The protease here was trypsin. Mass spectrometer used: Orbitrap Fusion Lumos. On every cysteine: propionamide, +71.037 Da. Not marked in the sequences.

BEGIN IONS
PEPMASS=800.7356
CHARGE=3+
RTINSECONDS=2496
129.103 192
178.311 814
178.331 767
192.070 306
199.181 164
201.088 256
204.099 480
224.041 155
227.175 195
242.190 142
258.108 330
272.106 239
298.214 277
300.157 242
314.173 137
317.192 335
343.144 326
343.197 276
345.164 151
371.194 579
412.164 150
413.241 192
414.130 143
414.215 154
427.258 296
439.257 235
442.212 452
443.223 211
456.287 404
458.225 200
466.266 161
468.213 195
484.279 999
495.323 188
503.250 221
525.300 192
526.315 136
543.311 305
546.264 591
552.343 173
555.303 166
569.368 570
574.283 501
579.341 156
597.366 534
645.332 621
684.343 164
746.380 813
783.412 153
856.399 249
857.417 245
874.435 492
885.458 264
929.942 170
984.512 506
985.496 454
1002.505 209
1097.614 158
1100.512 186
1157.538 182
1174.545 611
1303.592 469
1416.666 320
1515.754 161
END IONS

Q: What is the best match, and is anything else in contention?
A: LKDSVPCAVIEGDQQTVNDAAR - 99%

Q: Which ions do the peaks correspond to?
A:
  317.19 y3
  546.26 y5
  645.33 y6
  746.38 y7
  874.44 y8
  1002.51 y9
  1174.55 y11
  1303.59 y12
  1416.67 y13
  1515.75 y14
  242.19 b2
  543.31 b5
  885.46 b8
  443.22 b8²⁺
  984.51 b9
  1097.61 b10
  414.22 y4-H2O
  857.42 y8-NH3
  1100.51 y10-NH3
  1157.54 y11-NH3
  525.30 b5-H2O
  258.11 internal-DAA
  300.16 internal-IEG
  343.14 internal-PCA
  413.24 internal-AVIE
  442.21 internal-VPCA
  684.34 internal-PCAVIE

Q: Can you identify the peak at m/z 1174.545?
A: mz=1174.545; ion=y11; description=the last 11 residues (GDQQTVNDAAR), charge 1+